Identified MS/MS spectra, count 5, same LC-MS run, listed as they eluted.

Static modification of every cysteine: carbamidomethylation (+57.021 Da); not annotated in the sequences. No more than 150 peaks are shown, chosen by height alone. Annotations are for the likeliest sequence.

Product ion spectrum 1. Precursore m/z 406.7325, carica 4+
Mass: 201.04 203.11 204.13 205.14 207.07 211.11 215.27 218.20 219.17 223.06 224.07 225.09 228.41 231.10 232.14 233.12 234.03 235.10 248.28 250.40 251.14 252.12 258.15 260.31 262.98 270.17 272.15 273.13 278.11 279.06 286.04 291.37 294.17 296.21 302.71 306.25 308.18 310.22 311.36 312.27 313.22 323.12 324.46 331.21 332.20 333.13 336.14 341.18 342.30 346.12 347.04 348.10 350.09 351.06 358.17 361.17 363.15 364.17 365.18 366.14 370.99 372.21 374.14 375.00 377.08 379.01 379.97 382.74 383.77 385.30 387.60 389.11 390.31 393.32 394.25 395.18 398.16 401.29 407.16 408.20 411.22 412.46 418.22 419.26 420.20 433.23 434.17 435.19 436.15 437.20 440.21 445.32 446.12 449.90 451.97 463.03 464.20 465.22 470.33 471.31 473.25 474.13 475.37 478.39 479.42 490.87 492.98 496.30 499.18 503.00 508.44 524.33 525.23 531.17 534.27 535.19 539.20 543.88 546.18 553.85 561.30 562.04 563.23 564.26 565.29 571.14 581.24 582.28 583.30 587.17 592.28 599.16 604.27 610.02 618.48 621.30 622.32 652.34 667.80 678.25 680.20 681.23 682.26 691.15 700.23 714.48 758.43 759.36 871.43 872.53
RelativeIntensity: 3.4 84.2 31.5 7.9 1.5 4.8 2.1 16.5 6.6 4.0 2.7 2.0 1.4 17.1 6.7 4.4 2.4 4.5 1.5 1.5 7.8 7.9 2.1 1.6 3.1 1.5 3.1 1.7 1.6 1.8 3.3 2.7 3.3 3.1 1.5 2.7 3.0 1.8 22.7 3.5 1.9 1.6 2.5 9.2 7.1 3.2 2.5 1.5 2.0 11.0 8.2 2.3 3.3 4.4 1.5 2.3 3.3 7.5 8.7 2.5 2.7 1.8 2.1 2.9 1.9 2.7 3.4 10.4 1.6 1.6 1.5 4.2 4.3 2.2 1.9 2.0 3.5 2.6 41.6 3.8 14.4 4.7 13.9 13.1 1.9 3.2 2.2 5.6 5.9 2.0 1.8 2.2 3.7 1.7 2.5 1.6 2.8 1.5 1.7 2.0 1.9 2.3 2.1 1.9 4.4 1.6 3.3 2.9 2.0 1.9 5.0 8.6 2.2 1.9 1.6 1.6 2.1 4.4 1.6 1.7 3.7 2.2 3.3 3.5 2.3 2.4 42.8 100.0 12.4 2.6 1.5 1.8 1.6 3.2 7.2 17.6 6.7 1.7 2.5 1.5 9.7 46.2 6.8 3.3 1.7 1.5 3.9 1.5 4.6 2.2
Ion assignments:
- y5++, 311.36
- b4, 389.11
- y3, 411.22
- y4, 524.33
- y4 isotope, 525.23
- y5, 621.30
- y6, 758.43
- y6 isotope, 759.36
- y7, 871.43
- y7 isotope, 872.53
Potential peptides:
  TSTVNHILHPLVHR (90%)
Calculated mass: 1622.9005 Da | Error: +0.2 ppm

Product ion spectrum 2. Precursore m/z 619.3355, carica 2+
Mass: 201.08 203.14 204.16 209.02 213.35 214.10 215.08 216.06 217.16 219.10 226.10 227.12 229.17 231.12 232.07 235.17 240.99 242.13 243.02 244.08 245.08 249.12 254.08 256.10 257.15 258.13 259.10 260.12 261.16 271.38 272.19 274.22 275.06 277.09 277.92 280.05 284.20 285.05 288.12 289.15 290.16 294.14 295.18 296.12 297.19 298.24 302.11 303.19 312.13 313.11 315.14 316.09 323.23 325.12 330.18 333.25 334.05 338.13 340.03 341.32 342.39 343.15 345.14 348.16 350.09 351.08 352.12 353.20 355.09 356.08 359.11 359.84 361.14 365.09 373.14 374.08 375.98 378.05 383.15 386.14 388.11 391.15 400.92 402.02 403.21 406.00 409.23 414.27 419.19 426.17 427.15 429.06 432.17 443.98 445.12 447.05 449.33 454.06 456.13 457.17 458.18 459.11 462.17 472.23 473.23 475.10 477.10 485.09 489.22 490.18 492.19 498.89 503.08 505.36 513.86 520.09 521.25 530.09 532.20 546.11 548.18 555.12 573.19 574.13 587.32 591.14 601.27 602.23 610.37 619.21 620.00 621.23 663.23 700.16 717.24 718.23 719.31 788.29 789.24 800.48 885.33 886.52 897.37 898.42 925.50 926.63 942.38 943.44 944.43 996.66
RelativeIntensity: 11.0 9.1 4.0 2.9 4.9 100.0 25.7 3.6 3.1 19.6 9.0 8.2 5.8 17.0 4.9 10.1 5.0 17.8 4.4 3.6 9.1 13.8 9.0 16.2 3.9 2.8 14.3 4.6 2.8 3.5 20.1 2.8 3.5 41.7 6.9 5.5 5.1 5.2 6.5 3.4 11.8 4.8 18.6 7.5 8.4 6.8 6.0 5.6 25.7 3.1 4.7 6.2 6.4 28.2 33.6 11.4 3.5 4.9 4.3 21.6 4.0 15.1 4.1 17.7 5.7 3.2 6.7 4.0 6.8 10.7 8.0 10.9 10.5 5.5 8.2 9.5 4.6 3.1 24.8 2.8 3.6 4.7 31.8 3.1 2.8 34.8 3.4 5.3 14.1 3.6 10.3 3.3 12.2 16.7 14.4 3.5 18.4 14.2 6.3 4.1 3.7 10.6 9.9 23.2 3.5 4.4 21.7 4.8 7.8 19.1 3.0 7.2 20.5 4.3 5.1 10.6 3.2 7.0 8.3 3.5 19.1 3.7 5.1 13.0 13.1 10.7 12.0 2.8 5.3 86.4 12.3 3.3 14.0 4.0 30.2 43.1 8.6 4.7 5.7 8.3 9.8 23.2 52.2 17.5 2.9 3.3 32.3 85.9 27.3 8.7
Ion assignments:
- a2, 214.10
- b2, 242.13
- b3-H2O, 323.23
- b3, 341.32
- y6++, 400.92
- y7++, 449.33
- y4, 532.20
- y5, 663.23
- y6, 800.48
- y7, 897.37
- y7 isotope, 898.42
- y8, 996.66
Potential peptides:
  LKVPHMGWNR (95%)
Calculated mass: 1236.6550 Da | Error: +1.2 ppm

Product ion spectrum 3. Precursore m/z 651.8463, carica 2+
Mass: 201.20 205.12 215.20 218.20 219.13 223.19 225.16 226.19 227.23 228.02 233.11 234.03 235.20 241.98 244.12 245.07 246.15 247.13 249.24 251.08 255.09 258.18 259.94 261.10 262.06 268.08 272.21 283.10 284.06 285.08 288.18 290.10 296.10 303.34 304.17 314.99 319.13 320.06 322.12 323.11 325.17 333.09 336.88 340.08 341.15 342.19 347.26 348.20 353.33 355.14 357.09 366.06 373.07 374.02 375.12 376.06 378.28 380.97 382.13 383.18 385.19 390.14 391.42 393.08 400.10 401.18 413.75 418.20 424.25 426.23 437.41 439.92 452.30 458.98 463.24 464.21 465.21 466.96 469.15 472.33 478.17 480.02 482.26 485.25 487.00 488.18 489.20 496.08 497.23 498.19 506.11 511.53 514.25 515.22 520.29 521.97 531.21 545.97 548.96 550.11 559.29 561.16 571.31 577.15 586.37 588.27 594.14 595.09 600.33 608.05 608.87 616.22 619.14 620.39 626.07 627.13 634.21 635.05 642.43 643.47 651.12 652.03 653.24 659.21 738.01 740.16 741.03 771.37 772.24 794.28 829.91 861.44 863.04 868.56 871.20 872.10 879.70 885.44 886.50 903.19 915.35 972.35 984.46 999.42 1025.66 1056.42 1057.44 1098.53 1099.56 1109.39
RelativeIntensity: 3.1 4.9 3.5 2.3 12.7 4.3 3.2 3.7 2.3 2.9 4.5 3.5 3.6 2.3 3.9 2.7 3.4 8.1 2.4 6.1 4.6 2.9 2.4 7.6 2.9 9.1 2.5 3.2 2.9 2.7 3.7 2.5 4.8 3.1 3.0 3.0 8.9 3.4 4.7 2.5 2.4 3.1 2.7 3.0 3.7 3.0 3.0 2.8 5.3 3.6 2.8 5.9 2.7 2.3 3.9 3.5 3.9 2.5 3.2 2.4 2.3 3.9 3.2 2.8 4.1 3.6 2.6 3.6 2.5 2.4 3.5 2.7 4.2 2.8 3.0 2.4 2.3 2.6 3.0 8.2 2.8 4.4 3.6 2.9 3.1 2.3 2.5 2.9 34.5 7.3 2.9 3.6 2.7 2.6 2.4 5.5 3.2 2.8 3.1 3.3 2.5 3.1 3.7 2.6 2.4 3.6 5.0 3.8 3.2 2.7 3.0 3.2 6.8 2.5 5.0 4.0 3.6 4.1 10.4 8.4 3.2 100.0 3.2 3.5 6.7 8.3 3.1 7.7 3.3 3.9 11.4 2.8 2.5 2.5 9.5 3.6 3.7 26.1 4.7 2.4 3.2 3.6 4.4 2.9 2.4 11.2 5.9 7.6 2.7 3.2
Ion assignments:
- b2, 205.12
- y2, 288.18
- b3, 319.13
- a4, 390.14
- b4-H2O, 400.10
- b4, 418.20
- y4, 472.33
- b5-H2O, 514.25
- y5, 571.31
- y6, 642.43
- y7, 771.37
- y7 isotope, 772.24
- y8, 885.44
- y8 isotope, 886.50
- y9, 984.46
- y10, 1098.53
- y10 isotope, 1099.56
Potential peptides:
  GM[+15.9949]NVNEAVALIR (99%)
Calculated mass: 1301.6762 Da | Error: +1.4 ppm

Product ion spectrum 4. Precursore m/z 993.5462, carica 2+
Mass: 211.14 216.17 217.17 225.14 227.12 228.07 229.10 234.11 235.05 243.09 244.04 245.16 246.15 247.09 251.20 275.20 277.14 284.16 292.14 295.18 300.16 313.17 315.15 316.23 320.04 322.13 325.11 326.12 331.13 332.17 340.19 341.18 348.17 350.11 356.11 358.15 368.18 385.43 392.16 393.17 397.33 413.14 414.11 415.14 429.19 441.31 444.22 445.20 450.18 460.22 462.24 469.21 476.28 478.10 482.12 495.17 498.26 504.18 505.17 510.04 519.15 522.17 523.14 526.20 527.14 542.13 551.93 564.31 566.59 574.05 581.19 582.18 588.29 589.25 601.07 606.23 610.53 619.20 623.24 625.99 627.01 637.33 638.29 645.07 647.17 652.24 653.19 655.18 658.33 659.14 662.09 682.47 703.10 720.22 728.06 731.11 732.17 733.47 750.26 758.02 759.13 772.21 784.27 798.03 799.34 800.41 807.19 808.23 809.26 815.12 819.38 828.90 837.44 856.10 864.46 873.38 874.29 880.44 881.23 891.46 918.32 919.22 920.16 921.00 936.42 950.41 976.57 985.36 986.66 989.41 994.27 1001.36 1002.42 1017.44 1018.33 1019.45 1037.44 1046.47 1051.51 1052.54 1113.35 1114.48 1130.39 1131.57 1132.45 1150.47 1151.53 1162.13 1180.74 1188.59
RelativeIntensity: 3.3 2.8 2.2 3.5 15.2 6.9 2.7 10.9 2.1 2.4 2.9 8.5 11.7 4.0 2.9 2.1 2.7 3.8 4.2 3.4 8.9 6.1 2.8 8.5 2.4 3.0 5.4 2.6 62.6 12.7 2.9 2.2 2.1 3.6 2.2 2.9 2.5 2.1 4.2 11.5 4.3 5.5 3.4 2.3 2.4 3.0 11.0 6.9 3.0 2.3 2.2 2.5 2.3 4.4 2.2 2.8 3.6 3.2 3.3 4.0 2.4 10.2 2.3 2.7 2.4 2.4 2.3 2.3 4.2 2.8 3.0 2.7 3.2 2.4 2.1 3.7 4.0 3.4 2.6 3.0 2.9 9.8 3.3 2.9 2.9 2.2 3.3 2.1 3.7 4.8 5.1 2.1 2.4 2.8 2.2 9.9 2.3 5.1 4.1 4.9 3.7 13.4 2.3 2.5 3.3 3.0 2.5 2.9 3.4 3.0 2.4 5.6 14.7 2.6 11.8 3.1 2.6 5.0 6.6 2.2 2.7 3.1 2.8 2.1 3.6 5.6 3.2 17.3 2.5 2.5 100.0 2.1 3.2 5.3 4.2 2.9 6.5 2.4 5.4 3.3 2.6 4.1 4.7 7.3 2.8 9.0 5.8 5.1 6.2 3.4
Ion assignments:
- b2, 227.12
- y2, 234.11
- y3-H2O, 313.17
- y3, 331.13
- b3, 340.19
- y4, 444.22
- a5, 498.26
- b5, 526.20
- y5-NH3, 564.31
- b6, 623.24
- y6, 652.24
- y13++, 731.11
- y7, 799.34
- b8, 873.38
- y16++, 880.44
Potential peptides:
  LIIGEPLHQADFAHLPSK (99%)
Calculated mass: 1985.0734 Da | Error: +2.2 ppm

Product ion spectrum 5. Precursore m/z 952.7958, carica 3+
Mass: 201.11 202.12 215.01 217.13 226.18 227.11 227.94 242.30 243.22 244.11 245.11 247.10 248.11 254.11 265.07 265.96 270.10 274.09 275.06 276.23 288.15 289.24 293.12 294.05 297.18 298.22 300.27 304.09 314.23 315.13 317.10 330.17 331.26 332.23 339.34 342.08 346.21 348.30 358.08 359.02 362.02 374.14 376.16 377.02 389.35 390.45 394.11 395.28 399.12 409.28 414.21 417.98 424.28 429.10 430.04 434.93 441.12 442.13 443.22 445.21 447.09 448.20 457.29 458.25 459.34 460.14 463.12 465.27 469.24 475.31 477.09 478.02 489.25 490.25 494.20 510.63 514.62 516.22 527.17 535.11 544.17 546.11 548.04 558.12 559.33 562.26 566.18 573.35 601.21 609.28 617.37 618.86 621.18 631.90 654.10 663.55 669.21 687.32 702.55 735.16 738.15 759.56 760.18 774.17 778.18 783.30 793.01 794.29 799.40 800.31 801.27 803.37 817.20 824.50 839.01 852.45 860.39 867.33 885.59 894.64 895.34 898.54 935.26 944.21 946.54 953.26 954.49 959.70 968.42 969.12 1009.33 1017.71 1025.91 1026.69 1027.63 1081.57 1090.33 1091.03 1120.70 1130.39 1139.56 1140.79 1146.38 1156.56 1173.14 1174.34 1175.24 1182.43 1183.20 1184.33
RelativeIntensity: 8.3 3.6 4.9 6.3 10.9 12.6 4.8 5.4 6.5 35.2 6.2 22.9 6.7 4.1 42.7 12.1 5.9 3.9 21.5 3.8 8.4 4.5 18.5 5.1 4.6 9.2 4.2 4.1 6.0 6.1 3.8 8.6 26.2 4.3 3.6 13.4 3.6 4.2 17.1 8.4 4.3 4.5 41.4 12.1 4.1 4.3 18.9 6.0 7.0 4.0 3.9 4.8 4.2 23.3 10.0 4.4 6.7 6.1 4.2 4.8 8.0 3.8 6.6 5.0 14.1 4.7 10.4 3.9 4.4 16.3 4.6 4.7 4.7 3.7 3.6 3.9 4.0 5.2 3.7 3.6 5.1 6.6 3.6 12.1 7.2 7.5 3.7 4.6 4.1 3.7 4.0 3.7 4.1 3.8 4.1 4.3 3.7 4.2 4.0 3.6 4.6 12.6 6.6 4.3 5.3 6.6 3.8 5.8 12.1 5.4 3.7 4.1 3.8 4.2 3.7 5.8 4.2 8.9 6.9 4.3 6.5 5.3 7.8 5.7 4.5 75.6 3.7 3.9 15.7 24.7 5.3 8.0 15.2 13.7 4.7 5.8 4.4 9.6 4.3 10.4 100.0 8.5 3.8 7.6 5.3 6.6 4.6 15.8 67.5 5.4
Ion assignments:
- y2-H2O, 226.18
- y2-NH3, 227.11
- y2, 244.11
- b4++, 247.10
- a2, 265.07
- b2-H2O, 275.06
- b2, 293.12
- y3, 331.26
- b3-H2O, 376.16
- b3-H2O isotope, 377.02
- b3, 394.11
- b3 isotope, 395.28
- y4, 459.34
- y4 isotope, 460.14
- y7, 799.40
- y7 isotope, 800.31
- y17++, 968.42
- y18++, 1025.91
- y19++, 1091.03
- y10, 1156.56
- y21++, 1182.43
Potential peptides:
  EYTVSPEDFGFTNGRLEDLQVQSPK (99%)
Calculated mass: 2855.3614 Da | Error: +1.5 ppm

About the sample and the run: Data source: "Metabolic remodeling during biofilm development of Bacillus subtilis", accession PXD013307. The specimen is from Bacillus subtilis subsp. subtilis NCIB 3610 = ATCC 6051 = DSM 10. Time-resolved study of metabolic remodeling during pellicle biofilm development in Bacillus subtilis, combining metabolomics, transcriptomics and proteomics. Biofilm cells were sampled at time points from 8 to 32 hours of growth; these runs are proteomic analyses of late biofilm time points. Recorded for this sample: strain: NCIB 3610; material: pellicle biofilm cells; time: 28 h. Digestion of the proteins employed trypsin. Precursors were fragmented using HCD. Fragments were measured at unit resolution, so match them within 0.5 m/z.